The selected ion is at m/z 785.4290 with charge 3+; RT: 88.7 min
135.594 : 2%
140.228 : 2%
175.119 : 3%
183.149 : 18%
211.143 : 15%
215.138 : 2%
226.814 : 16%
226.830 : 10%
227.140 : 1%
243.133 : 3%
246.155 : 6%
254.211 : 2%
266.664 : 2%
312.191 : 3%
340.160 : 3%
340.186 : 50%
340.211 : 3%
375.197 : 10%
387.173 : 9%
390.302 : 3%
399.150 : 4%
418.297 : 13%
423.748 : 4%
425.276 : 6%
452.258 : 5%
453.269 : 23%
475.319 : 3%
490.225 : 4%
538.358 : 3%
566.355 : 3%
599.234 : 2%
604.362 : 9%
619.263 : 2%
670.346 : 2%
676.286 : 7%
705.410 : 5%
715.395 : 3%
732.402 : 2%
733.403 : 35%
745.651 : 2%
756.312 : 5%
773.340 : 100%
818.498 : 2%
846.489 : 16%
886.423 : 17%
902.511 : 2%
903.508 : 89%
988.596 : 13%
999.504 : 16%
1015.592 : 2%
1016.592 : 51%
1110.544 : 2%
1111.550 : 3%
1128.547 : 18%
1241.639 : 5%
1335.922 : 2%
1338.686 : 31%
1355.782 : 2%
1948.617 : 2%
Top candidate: [TMTpro]-IGEELGIPIEIIPGEDEAR
Estimated confidence: 99%
Mods: a TMTpro tag on the N-terminus
Theoretical neutral mass: 2353.2701 Da
Explained intensity: 88%
Protein's organism: Bdellovibrio bacteriovorus
Stretches of unproven order: none
Explained peaks: 175.119 y1, 183.149 int IP-CO, 211.143 int IP, 215.138 int EL-CO, 243.133 int EL, 246.155 y2, 340.186 int PIE, 375.197 y3, 387.173 y7 2+, 390.302 a1, 399.150 int PGED, 418.297 b1, 453.269 int IPIE, 475.319 b2, 490.225 y4, 566.355 int PIEII, 604.362 b3, 619.263 y5, 676.286 y6, 705.410 a4, 715.395 b4-H2O, 733.403 b4, 756.312 y7-NH3, 773.340 y7, 846.489 b5, 886.423 y8, 903.508 b6, 988.596 a7, 999.504 y9, 1016.592 b7, 1110.544 y10-H2O, 1111.550 y10-H2O isotope, 1128.547 y10, 1241.639 y11, 1338.686 y12, 1355.782 b10

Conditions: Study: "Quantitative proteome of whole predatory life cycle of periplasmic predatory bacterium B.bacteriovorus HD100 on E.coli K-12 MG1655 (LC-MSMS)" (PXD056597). The sample was obtained from Bdellovibrio bacteriovorus HD100. Sample details: strain: HD100 and K-12 MG1655; material: cell pellet; genotype: wild type; medium: Ca/HEPES buffer. For digestion, trypsin was used. Analysis was carried out on Orbitrap Fusion Lumos.